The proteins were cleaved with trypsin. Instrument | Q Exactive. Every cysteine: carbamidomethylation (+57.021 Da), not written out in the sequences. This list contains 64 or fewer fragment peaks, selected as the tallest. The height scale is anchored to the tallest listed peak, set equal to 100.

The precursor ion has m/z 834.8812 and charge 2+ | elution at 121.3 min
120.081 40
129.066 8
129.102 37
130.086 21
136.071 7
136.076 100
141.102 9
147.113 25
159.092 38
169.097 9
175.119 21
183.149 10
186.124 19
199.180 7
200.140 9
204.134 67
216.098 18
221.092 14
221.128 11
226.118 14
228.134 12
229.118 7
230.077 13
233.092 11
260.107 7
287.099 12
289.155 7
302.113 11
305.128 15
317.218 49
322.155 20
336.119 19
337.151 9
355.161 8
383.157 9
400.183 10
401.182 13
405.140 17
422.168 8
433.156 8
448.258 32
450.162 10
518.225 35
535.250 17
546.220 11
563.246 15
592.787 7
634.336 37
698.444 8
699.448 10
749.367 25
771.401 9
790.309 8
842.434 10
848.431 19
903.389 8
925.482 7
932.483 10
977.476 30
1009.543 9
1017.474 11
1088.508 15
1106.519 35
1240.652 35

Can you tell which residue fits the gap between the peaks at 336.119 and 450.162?
They sit 114.043 apart, and that matches asparagine (N) (residue mass 114.043).

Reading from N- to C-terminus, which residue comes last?
K = lysine.

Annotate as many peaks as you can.
147.113 -> y1 +K | 204.134 -> y2 +G | 317.218 -> y3 +I | 448.258 -> y4 +M | 634.336 -> y5 +W | 749.367 -> y6 +D | 848.431 -> y7 +V | 977.476 -> y8 +E | 1106.519 -> y9 +E | 221.092 -> b2 +YG | 336.119 -> b3 +D | 450.162 -> b4 +N | 563.246 -> b5 +L | 129.102 -> y1-H2O | 130.086 -> y1-NH3 | 186.124 -> y2-H2O | 1088.508 -> y9-H2O | 546.220 -> b5-NH3 | 422.168 -> a4 | 535.250 -> a5 | 200.140 -> int(NL-CO) | 228.134 -> int(NL) | 229.118 -> int(EV) | 230.077 -> int(DN) | 287.099 -> int(GDN) | 302.113 -> int(DW) | 400.183 -> int(GDNL) | 401.182 -> int(VDW) | 433.156 -> int(DWM) | 136.076 -> imm(Y) | 159.092 -> imm(W)

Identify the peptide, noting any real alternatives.
YGDNLEEVDWMIGK
Estimated probability: 99%

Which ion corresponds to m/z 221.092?
The peak at m/z 221.092 is the ion b2, which here means the first 2 residues (YG), charge 1+.

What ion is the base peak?
Identity of m/z 136.076: imm(Y) - the immonium ion of tyrosine.

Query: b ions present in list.
b2, b3, b4 and b5.

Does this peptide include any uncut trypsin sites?
Zero.